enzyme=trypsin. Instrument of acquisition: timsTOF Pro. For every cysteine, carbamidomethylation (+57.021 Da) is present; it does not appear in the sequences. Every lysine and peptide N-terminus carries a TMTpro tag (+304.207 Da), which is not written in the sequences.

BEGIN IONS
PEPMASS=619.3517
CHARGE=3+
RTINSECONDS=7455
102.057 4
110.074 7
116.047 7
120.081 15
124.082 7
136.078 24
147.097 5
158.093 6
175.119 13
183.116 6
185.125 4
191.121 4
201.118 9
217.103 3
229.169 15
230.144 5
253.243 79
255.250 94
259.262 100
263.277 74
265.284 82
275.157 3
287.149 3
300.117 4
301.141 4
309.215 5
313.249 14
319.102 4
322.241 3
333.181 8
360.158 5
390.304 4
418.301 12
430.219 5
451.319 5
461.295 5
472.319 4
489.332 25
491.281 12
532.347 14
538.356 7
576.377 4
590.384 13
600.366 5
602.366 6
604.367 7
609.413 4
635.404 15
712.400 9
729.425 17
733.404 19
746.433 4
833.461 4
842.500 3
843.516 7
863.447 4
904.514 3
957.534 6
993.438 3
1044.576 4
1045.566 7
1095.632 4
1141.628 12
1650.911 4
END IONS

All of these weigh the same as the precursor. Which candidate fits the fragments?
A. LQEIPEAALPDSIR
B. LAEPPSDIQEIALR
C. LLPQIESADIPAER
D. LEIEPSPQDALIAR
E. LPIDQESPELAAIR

Option B. For the b and y ions, the match counts are 2 for A, 9 for B, 2 for C, 3 for D and 2 for E.

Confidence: 99%
Marked peaks: y1-NH3 158.09; y1 175.12; a1 390.30; b1 418.30; y4 472.32; b2 489.33; a3 590.38; b3-H2O 600.37; y6-NH3 712.40; y6 729.43; y7 842.50; y8 957.53; y9 1044.58; y10 1141.63